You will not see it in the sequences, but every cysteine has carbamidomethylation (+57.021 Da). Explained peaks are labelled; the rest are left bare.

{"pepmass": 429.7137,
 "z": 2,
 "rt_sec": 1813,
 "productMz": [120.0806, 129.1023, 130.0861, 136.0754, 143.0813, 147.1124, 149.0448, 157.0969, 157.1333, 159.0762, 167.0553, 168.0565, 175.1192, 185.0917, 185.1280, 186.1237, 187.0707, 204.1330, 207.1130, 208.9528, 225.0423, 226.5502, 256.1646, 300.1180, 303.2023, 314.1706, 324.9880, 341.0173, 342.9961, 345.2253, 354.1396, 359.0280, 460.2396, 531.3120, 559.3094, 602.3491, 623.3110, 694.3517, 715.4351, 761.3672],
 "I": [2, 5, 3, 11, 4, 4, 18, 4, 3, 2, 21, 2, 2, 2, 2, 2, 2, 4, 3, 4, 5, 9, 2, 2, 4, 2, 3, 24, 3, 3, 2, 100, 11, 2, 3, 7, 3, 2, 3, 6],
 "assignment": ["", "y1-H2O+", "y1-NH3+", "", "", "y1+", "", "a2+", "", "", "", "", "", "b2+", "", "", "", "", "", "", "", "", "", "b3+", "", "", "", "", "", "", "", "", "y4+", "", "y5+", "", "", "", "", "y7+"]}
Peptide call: PSDVPSEK [more likely than not]
Neutral mass: 857.413 Da

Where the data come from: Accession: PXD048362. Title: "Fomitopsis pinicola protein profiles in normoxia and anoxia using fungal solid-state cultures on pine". Source species: Fomitopsis pinicola. The peptides come from proteins digested with trypsin. The mass spectrometer used for acquisition was Orbitrap Exploris 480.